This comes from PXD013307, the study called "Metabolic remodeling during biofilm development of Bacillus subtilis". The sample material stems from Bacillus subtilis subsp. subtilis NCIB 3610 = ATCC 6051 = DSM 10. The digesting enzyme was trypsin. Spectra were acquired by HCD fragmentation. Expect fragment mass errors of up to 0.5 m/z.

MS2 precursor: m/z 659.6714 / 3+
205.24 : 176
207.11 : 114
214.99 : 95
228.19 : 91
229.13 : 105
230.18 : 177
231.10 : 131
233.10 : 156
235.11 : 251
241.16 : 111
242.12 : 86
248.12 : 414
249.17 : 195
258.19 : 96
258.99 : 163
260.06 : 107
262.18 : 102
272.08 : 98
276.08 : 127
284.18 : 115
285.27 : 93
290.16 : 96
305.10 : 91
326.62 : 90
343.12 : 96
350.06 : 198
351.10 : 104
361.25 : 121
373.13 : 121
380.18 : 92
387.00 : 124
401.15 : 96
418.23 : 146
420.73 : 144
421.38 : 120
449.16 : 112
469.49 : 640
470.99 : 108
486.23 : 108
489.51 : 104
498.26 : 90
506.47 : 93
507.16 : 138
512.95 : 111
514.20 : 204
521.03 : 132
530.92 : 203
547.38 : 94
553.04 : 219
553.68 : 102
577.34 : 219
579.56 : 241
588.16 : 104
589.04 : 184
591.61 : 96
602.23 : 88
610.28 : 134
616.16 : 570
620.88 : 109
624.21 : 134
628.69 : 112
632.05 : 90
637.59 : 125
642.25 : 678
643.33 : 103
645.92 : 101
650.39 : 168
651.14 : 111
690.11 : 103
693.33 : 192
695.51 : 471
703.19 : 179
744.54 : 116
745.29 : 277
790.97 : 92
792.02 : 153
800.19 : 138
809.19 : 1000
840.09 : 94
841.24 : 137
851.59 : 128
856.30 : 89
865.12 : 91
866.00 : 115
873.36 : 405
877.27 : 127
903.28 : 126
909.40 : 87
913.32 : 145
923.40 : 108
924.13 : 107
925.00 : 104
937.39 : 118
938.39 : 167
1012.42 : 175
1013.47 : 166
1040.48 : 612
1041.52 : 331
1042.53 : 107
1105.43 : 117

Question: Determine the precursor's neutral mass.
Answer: 1975.992 Da [(m/z − 1.00728) × 3].

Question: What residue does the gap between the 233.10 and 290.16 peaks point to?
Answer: The residue matching the gap of 57.06 is glycine (G), residue mass 57.02.

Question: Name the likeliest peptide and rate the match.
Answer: MTGAGLRESHPHDVQITK (99%)

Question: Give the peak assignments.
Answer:
  248.12 y2
  588.16 y5
  703.19 y6
  937.39 y8
  469.49 y8²⁺
  645.92 y11²⁺
  873.36 y16²⁺
  923.40 y17²⁺
  616.16 y17³⁺
  233.10 b2
  290.16 b3
  903.28 b9
  1040.48 b10
  695.51 b13²⁺
  214.99 b2-H2O
  361.25 y3 or b4
  809.19 y14²⁺ or b15²⁺
  1041.52 b10 M+1

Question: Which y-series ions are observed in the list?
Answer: y2, y5, y6, y8, y11, y16 and y17.

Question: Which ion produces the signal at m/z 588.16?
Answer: For m/z 588.16, the assignment is y5: the last 5 residues (VQITK), charge 1+.